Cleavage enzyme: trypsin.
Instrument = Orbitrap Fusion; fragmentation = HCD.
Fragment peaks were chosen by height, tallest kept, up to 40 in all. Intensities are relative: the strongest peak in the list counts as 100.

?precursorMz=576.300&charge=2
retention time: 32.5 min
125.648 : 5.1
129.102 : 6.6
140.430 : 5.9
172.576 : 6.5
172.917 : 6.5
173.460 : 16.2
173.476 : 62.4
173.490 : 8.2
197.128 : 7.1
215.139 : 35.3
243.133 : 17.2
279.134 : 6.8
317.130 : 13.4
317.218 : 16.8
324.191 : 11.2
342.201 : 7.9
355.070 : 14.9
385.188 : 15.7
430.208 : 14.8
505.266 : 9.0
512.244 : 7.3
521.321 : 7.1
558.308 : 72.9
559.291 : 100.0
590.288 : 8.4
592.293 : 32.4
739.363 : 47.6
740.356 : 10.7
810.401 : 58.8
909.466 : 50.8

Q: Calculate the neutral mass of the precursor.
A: (m/z − 1.00728) × 2 = 1150.585 Da.

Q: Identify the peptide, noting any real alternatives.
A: EIVAFSEAASK 99%

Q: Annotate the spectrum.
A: y5 (505.266); y6 (592.293); y7 (739.363); y8 (810.401); y9 (909.466); b2 (243.133); b3 (342.201); y1-H2O (129.102); b3-H2O (324.191); a2 (215.139)